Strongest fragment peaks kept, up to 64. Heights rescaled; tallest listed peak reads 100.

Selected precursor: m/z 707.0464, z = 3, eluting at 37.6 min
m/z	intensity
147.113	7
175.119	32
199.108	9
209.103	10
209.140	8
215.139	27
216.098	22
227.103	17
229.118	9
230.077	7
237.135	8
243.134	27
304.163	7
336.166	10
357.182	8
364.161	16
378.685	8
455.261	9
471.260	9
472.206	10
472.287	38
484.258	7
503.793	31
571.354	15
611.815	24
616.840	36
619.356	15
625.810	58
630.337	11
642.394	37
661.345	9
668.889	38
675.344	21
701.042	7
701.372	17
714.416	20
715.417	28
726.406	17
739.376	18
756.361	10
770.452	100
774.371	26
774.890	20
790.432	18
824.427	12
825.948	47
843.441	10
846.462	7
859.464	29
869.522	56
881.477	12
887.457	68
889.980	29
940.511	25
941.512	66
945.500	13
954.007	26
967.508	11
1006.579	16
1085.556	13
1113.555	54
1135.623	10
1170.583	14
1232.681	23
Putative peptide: RAEATGSTLPEHVQAVPTVR 99%
Elemental formula: C90H151N29O30; Theoretical neutral mass: 2118.1182 Da; Precursor error: -0.4 ppm; Matched intensity: 60%; Backbone bonds with an ion: 11 of 19; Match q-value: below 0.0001; Protein's organism: Myxococcus xanthus; Order not shown by the fragments: R1-A4, T5-T8, P17-V19
Fragment assignments:
147.113	7	?
175.119	32	y1
199.108	9	PT internal
209.103	10	?
209.140	8	HV-CO internal
215.139	27	TL internal
216.098	22	?
227.103	17	PE internal
229.118	9	?
230.077	7	?
237.135	8	HV internal
243.134	27	?
304.163	7	?
336.166	10	?
357.182	8	?
364.161	16	PEH internal
378.685	8	b8-H2O^2
455.261	9	y4-NH3
471.260	9	?
472.206	10	?
472.287	38	y4
484.258	7	?
503.793	31	y9^2
571.354	15	y5
611.815	24	?
616.840	36	y11^2
619.356	15	?
625.810	58	b12^2
630.337	11	?
642.394	37	y6
661.345	9	?
668.889	38	?
675.344	21	b13^2
701.042	7	prec-H2O^3
701.372	17	prec-NH3^3
714.416	20	?
715.417	28	?
726.406	17	?
739.376	18	b14^2
756.361	10	b8-H2O
770.452	100	y7
774.371	26	b8
774.890	20	b15^2
790.432	18	?
824.427	12	b16^2
825.948	47	?
843.441	10	?
846.462	7	y16^2
859.464	29	a9
869.522	56	y8
881.477	12	?
887.457	68	b9
889.980	29	?
940.511	25	?
941.512	66	?
945.500	13	?
954.007	26	?
967.508	11	?
1006.579	16	y9
1085.556	13	a11
1113.555	54	b11
1135.623	10	y10
1170.583	14	?
1232.681	23	y11

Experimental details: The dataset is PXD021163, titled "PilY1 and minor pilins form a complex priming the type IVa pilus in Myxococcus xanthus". The material is from Myxococcus xanthus DK 1622. Sample details: strain: DK1622 derivative. Proteolysis was carried out with trypsin. MS/MS acquired on Q Exactive.